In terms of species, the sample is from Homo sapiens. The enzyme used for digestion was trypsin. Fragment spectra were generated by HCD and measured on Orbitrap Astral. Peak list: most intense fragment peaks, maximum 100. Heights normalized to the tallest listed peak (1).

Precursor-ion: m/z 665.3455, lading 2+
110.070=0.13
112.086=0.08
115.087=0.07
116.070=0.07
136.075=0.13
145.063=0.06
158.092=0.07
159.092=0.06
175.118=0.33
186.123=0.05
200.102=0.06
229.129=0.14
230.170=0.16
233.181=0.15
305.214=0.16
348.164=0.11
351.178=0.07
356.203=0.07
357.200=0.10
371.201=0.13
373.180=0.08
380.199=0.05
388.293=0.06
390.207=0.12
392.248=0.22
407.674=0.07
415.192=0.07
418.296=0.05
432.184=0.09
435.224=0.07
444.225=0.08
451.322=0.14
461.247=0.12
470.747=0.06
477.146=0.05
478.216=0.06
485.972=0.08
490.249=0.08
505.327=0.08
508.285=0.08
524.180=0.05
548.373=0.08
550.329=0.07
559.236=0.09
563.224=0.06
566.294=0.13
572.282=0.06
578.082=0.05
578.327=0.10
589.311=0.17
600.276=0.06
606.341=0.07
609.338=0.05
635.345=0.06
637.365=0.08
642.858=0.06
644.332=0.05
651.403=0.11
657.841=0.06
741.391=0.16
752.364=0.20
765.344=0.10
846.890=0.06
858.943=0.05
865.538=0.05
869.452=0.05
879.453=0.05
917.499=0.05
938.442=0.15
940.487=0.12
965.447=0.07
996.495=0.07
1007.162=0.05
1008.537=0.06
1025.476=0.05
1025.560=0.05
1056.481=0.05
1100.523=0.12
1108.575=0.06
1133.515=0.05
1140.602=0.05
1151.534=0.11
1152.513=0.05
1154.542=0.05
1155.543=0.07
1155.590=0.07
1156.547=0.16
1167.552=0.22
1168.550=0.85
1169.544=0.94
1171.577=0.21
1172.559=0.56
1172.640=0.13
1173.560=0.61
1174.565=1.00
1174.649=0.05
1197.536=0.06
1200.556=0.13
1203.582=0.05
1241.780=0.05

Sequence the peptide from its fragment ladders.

Precursor record: m/z 665.3455 | charge 2+ | neutral mass 1328.676 Da.

y series read C-terminus first; origin at water plus a proton (19.018):
y1 175.118: +156.100 = R
y? 390.207: +215.089 = a mass that would fit N + T, or Q + S
y? 461.247: +71.040 = A
y? 589.311: +128.064 = Q
y? 752.364: +163.053 = Y
y? 938.442: +186.078 = W
From the last y ion to the intact peptide (MH+): 391.24 = S with the terminal +304.21

Beginning at a proton (1.007), read the b ions from the N-terminus:
b1 392.248: +391.241 = S with the terminal +304.21
b2 578.327: +186.079 = W
b3 741.391: +163.064 = Y
b4 869.452: +128.061 = Q
b5 940.487: +71.035 = A
b? 1155.590: +215.103 = a mass that would fit N + T, or Q + S
MH+ less water exceeds the last b ion by 156.08, corresponding to R

That gives (+304.21)-SWYQA<gap 215.103>R; these steps do not settle the rest.

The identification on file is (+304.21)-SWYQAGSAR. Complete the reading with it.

GSA weighs 215.091, for the gap of 215.103.
Total: 1328.680 Da calculated, 1328.676 Da from the precursor.

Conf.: 0.99
Assigned peaks:
y1: 175.118
y4: 390.207
y5: 461.247
y6: 589.311
y7: 752.364
y8: 938.442
b1: 392.248
b2: 578.327
b3: 741.391
b4: 869.452
b5: 940.487
b8: 1155.590
y1-NH3: 158.092
y2-NH3: 229.129
y4-NH3: 373.180
y5-NH3: 444.225
y6-NH3: 572.282
a2: 550.329
imm(R-NH3): 112.086
imm(Y): 136.075
imm(W): 159.092
intact tag: 305.214